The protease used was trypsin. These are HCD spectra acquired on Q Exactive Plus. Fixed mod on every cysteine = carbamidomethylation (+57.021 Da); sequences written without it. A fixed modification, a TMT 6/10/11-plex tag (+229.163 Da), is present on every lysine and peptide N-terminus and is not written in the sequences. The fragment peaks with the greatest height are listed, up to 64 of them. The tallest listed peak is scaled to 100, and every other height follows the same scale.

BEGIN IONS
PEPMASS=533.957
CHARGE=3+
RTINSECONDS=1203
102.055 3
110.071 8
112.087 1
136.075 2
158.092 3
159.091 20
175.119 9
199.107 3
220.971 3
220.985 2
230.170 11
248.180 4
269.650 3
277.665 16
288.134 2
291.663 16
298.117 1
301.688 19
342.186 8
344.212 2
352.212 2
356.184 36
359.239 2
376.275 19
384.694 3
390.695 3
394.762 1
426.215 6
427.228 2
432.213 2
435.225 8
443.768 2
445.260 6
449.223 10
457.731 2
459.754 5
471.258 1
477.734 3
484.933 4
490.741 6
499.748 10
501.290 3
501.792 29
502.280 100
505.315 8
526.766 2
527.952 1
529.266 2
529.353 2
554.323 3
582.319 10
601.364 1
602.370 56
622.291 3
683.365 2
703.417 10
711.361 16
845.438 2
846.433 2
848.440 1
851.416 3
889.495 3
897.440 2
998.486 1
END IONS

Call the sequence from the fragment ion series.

Precursor m/z 533.957 at 3+ works out to 1598.849 Da neutral mass.

y series, read from the C-terminus, starting from water plus a proton (19.018):
y1 376.275: +357.257 = K(+229.16)
y2 505.315: +129.040 = E
y3 602.370: +97.055 = P
y4 703.417: +101.047 = T
y5 889.495: +186.078 = W
Delta mass, final y ion to intact peptide (MH+): 710.36 = unidentified residues

Here is the b series, read from the N-terminus and starting from a proton (1.007):
b1 344.212: +343.205 = N with the terminal +229.16
b2 445.260: +101.048 = T
b3 582.319: +137.059 = H
b4 711.361: +129.042 = E
b5 897.440: +186.079 = W
b6 998.486: +101.046 = T
The gap from the last b ion to the whole peptide (MH+, less water) is 583.36, which corresponds to unidentified residues

matched_peptide = NTHEWTPEK; calculated_mass = 1598.846 Da.

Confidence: almost certain, 99%
Labelled peaks: 376.275 is y1, 505.315 is y2, 602.370 is y3, 301.688 is y3++, 703.417 is y4, 352.212 is y4++, 889.495 is y5, 344.212 is b1, 445.260 is b2, 582.319 is b3, 291.663 is b3++, 711.361 is b4, 356.184 is b4++, 897.440 is b5, 449.223 is b5++, 998.486 is b6, 499.748 is b6++, 490.741 is b6-H2O++, 554.323 is a3, 683.365 is a4, 527.952 is p-H2O+++, 199.107 is internal TP, 288.134 is internal WT, 102.055 is imm(E), 110.071 is imm(H), 159.091 is imm(W), 230.170 is intact tag